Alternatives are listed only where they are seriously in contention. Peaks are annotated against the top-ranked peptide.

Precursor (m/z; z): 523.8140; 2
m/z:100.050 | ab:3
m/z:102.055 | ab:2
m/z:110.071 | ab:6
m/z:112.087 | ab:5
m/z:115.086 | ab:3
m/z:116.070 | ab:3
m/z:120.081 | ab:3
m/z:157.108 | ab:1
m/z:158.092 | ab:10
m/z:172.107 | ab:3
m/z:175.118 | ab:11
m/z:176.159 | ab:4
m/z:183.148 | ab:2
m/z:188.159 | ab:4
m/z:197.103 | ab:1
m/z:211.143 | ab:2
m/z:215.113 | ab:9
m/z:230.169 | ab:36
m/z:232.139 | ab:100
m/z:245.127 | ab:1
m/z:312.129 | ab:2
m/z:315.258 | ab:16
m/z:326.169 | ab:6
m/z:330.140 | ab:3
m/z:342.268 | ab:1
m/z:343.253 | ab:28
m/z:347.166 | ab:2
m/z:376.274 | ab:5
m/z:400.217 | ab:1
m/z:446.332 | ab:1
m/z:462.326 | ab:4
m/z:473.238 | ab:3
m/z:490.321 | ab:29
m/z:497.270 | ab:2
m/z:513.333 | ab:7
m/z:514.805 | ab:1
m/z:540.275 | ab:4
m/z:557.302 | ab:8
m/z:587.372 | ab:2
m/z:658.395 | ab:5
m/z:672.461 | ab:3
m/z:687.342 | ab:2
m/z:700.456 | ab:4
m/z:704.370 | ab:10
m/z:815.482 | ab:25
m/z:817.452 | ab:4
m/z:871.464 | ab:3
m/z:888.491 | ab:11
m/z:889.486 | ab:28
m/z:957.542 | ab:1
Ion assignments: 175.118 (y1 +R); 232.139 (y2 +G); 347.166 (y3 +D); 557.302 (y5 +PL); 704.370 (y6 +F); 343.253 (b1 +(+229.16)-I); 490.321 (b2 +F); 587.372 (b3 +P); 700.456 (b4 +L); 815.482 (b5 +D); 157.108 (y1-H2O); 158.092 (y1-NH3); 215.113 (y2-NH3); 330.140 (y3-NH3); 540.275 (y5-NH3); 687.342 (y6-NH3); 315.258 (a1); 462.326 (a2); 672.461 (a4); 514.805 (p-H2O++); 183.148 (PL-CO internal); 211.143 (PL internal); 245.127 (FP internal); 326.169 (PLD internal); 473.238 (FPLD internal); 112.087 (imm R-NH3); 120.081 (imm F); 230.169 (tag ion)
Likeliest peptide: (+229.16)-IFPLDGR (prob. 99%)
Modifications: a TMT 6/10/11-plex tag on the N-terminus
Theoretical neutral mass: 1045.6123 Da
Precursor mass error: +1.1 ppm
Matched intensity: 77%
Species: Nematostella vectensis
Residues whose order the peaks leave open: none

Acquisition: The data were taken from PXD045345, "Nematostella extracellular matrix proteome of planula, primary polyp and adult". The sample originates from Nematostella vectensis. Conditions of this sample: material: decellularized mesoglea (extracellular matrix). The peptides result from digestion with trypsin. Spectrometer: Q Exactive.